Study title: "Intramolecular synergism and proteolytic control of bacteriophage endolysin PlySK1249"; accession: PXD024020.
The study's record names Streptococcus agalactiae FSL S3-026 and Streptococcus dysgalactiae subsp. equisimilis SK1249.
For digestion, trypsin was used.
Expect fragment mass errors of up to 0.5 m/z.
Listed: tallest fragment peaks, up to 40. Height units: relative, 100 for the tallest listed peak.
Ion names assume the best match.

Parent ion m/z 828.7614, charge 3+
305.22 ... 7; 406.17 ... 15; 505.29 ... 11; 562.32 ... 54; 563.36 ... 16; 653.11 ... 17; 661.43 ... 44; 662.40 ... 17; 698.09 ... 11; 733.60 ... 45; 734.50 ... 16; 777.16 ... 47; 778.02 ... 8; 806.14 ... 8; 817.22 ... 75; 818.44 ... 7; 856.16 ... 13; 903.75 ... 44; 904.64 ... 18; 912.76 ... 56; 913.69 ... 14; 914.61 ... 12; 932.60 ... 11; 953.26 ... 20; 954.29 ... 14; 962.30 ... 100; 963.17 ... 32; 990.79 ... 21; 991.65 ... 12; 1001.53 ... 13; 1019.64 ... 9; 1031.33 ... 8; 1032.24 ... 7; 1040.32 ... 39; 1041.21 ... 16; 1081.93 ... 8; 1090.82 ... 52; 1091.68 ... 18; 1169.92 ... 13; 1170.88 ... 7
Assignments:
b17^2 or y18^2	962.30
b16^2	912.76
y6	562.32
b20^2 or y12	1090.82
b13^2	777.16
b12^2	733.60
b16-H2O^2	903.75
y7	661.43
b19^2	1040.32
b18^2	990.79
y7 iso1	662.40
y6 iso1	563.36
y4	406.17
b22^2	1169.92
y11-H2O	1001.53
b15^2	856.16
b11^2	698.09
y10	932.60
y5	505.29
y11	1019.64
b19-H2O^2	1031.33
y3	305.22
First choice: GLYNIHLYYQEASGTLVGVTGTK 99%
Precursor error: -2.9 ppm
Matched intensity: 68%
Backbone bonds with an ion: 10 of 22
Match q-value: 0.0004
Residues whose order the peaks leave open: G1-E11, G14-T15, G21-T22